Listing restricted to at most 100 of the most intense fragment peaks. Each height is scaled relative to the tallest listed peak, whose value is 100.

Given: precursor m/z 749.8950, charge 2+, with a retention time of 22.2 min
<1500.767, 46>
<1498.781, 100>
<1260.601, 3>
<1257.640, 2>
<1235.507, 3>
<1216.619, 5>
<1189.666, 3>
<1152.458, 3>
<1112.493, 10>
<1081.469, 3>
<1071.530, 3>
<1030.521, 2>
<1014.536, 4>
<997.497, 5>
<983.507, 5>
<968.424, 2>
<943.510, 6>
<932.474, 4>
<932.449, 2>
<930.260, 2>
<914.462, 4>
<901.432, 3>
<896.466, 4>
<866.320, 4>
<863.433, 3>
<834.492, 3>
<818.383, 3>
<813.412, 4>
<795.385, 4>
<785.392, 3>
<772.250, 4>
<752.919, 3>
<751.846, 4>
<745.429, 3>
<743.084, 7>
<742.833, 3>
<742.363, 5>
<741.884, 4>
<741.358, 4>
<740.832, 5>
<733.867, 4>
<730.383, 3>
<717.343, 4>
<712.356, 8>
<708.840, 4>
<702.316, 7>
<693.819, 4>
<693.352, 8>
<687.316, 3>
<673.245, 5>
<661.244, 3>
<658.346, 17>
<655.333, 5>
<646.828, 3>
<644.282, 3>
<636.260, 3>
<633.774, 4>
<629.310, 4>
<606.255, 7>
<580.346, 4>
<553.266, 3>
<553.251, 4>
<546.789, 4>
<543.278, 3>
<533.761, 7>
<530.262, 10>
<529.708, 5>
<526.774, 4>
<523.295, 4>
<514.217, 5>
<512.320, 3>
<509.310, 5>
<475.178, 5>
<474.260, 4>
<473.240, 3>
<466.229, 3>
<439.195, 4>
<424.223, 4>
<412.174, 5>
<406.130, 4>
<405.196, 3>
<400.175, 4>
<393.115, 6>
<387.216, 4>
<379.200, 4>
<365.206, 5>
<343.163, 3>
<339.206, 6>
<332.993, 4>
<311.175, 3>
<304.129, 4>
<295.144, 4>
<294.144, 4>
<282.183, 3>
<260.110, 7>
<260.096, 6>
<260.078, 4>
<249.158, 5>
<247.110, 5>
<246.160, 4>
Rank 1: LKDAGIDQPSIDAR
Est. probability: 0.90
Modifications: none
Chemical formula: C63H107N19O23
Error: -2.2 ppm
Bonds covered: 8 of 13
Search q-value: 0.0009
Source protein: Release factor glutamine methyltransferase (prmC, Q9A9T7)
Location: 16-29
Stretches of unproven order: D3-A4, D7-Q8, P9-S10, I11-D12, A13-R14
Fragment matches: y2 = 246.16; b3-H2O = 339.21; y4 = 474.26; b6-H2O = 580.35; y12²⁺ = 629.31; y6 = 658.35; y13²⁺ = 693.35; y8 = 901.43; y9-NH3 = 997.50; y9 = 1014.54; y10 = 1071.53; prec = 1498.78

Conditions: Material from Caulobacter vibrioides NA1000 was analysed. Experimental condition: strain: NA1000; medium: PYE. Protease: trypsin. Instrument for these spectra: timsTOF Pro.